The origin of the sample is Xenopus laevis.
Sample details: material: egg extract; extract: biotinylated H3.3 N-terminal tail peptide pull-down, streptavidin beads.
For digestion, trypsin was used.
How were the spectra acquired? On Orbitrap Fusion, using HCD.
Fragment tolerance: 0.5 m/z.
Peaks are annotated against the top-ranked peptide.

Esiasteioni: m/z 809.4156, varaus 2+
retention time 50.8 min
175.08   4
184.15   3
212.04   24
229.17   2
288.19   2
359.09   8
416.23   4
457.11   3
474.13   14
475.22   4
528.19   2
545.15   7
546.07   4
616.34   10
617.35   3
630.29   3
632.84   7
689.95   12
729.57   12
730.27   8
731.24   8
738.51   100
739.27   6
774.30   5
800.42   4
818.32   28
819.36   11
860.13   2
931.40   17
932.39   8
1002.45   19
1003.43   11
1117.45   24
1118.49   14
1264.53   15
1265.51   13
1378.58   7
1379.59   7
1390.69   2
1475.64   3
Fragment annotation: 175.08 = y1 | 288.19 = y2 | 416.23 = y3 | 545.15 = y4 | 616.34 = y5 | 818.32 = y7 | 931.40 = y8 | 1002.45 = y9 | 1117.45 = y10 | 1264.53 = y11 | 632.84 = y11 2+ | 1378.58 = y12 | 689.95 = y12 2+ | 1475.64 = y13 | 738.51 = y13 2+ | 774.30 = y14 2+ | 528.19 = y4-NH3 | 457.11 = y8-H2O 2+ | 212.04 = a3 | 617.35 = y5 M+1 | 819.36 = y7 M+1 | 932.39 = y8 M+1 | 1003.43 = y9 M+1 | 1118.49 = y10 M+1 | 1265.51 = y11 M+1 | 1379.59 = y12 M+1
Candidate: AAPNFDALSDAEKLR (very high, 99%)
Modifications: none; Chemical formula: C70H112N20O24; Calculated monoisotopic mass: 1616.8158 Da; Mass error: +0.5 ppm; Explained intensity: 82%; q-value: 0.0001; Stretches of unproven order: S9-D10